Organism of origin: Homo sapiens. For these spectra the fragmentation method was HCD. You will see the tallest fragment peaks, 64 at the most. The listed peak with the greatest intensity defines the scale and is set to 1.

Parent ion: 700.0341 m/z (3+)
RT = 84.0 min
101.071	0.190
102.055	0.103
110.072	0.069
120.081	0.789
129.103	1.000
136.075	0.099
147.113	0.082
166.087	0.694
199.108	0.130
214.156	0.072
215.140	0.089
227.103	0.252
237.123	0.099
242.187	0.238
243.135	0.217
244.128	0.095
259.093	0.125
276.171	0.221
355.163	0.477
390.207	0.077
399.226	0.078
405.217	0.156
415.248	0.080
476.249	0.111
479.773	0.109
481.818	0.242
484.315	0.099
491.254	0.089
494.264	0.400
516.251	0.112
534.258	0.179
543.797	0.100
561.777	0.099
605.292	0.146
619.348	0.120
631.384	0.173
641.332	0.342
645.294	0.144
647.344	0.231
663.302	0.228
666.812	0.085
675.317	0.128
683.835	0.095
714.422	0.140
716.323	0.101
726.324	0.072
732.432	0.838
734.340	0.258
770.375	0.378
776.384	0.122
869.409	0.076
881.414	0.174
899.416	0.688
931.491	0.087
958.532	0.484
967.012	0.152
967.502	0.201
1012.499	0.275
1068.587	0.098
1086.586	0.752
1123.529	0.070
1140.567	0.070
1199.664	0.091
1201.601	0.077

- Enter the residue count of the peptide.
  Its length is 17 residues.

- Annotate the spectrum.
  {"166.087": "y1 +F", "237.123": "y2 +A", "494.264": "y4 +KE", "641.332": "y5 +F", "770.375": "y6 +E", "899.416": "y7 +E", "1012.499": "y8 +I", "1140.567": "y9 +Q", "683.835": "y11^2 +PE", "242.187": "b2 +IK", "484.315": "b4 +IE", "631.384": "b5 +F", "732.432": "b6 +T", "415.248": "b7^2 +P", "958.532": "b8 +E", "479.773": "b8^2", "1086.586": "b9 +Q", "543.797": "b9^2", "1199.664": "b10 +I", "931.491": "b15^2", "967.012": "b16^2 +A", "476.249": "y4-18", "881.414": "y7-18", "1123.529": "y9-17", "561.777": "y9-18^2", "675.317": "y11-17^2", "714.422": "b6-18", "1068.587": "b9-18", "199.108": "int(TP)", "215.140": "int(IE-28)", "227.103": "int(PE)", "243.135": "int(IE)", "259.093": "int(EE)", "276.171": "int(FK)", "355.163": "int(PEQ)", "390.207": "int(IEF)", "405.217": "int(EFK)", "491.254": "int(IEFT)", "534.258": "int(EEFK)", "101.071": "imm Q", "102.055": "imm E", "120.081": "imm F"}

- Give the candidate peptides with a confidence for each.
  IKIEFTPEQIEEFKEAF (prob. 0.99)

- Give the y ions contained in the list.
  y1, y2, y4, y5, y6, y7, y8, y9 and y11.

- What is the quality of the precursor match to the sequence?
  From the calculated m/z, 700.0296, an error of +6.4 ppm follows.

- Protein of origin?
  Myosin light chain 3 (MYL3, P08590), residues 42 to 58.